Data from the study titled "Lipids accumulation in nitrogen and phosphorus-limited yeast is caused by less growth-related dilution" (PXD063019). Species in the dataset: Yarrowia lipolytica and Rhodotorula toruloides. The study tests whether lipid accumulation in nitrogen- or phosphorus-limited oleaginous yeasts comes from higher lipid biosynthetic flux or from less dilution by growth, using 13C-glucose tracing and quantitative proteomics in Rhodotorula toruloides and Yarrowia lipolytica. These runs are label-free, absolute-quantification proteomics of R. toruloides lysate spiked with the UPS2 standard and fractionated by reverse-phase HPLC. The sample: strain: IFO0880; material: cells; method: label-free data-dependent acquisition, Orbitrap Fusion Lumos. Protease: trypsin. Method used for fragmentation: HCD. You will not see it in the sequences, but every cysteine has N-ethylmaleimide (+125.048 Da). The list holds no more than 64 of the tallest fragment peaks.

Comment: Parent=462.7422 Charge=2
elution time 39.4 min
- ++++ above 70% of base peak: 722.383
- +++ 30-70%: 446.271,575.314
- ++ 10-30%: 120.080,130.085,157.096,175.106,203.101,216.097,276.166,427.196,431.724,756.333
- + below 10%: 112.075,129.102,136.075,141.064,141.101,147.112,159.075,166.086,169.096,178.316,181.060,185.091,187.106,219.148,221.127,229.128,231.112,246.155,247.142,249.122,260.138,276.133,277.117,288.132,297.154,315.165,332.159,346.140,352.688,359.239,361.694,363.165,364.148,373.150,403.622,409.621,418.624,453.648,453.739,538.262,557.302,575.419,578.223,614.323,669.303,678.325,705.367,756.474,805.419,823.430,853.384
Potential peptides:
* TTFESLAR: 99%
Modified residues: none
Formula: C40H65N11O14
Calculated monoisotopic mass: 923.4712 Da
Precursor error: -1.5 ppm
Bonds covered: 6 of 7
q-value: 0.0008
Source protein: Thioredoxin family protein (FGENESH: predicted gene_5.563, A0A0K3CF02)
Position in protein: 237-244
Order not shown by the fragments: A7-R8
Identified fragments: 722.383 y6+; 575.314 y5+; 446.271 y4+; 175.106 a2+; 120.080 immonium F; 203.101 b2+; 249.122 internal-TF; 823.430 y7+; 185.091 b2-H2O+; 221.127 internal-TF-CO; 361.694 y6++; 277.117 internal-FE; 332.159 b3-H2O+; 557.302 y5-H2O+; 359.239 y3+; 246.155 y2+; 352.688 y6-H2O++; 229.128 y2-NH3+; 364.148 internal-FES; 231.112 internal-TF-H2O; 453.739 precursor-H2O++; 346.140 internal-FES-H2O; 805.419 y7-H2O+
Probably co-isolated: APSMFDTR (2+), giving 169.096 b2+; 276.166 y2+; 538.262 y4+; 669.303 y5+; 756.333 y6+; 853.384 y7+